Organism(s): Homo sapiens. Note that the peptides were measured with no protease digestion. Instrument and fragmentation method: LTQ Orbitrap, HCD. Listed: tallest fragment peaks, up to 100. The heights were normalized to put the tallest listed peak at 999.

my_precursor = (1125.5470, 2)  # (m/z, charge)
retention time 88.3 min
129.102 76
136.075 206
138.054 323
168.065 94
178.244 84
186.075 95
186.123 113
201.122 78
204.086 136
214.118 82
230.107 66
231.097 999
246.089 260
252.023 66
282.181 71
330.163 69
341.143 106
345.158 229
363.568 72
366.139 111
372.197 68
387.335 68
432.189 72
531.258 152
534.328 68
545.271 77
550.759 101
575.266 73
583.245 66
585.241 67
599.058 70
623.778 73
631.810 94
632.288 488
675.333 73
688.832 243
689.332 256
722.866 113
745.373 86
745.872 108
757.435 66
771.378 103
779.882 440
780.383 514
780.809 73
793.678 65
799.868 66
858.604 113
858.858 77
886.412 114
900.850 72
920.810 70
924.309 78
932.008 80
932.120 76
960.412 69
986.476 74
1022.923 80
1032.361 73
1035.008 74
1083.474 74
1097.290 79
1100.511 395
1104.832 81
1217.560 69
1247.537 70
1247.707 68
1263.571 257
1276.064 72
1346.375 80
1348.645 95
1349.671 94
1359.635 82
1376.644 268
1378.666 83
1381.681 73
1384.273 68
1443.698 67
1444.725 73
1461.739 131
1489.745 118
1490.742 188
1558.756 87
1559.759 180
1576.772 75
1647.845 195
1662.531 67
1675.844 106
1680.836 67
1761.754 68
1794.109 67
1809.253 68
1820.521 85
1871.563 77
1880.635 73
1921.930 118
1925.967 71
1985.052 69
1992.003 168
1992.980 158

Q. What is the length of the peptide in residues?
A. Peptide length = 19 residues.

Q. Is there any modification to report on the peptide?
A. None.

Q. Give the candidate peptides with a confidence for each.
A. NPENQFRVDYILSVMNVPD
Reliability: 0.99
Other possibilities: none in contention

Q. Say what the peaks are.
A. y2 +PD (231.097), y3 +V (330.163), b3 +NPE (341.143), b5 +NQ (583.245), b7 +FR (886.412), b9 +VD (1100.511), b9^2+ (550.759), b10 +Y (1263.571), b10^2+ (632.288), b11 +I (1376.644), b11^2+ (688.832), b12 +L (1489.745), b12^2+ (745.373), b13 +S (1576.772), b14 +V (1675.844), b9-NH3 (1083.474), b10-NH3^2+ (623.778), b11-NH3 (1359.635), b13-H2O (1558.756), b13-NH3 (1559.759), b13-H2O^2+ (779.882), b13-NH3^2+ (780.383), a12 (1461.739), a14 (1647.845), int. NV-CO (186.123), int. LS (201.122), int. NV (214.118), int. MN (246.089), int. VMN (345.158), int. SVMN (432.189), imm Y (136.075), b11^2+ isotope (689.332), b12^2+ isotope (745.872), b12 isotope (1490.742)

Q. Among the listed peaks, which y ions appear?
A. y2 and y3.

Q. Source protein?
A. Guanine nucleotide-binding protein G(s) subunit alpha isoforms short (GNAS, P63092), residues 121 to 139.

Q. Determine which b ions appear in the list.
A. b3, b5, b7, b9, b10, b11, b12, b13 and b14.

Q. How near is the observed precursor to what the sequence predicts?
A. Using the theoretical m/z of 1125.5466, one obtains an error of +0.3 ppm.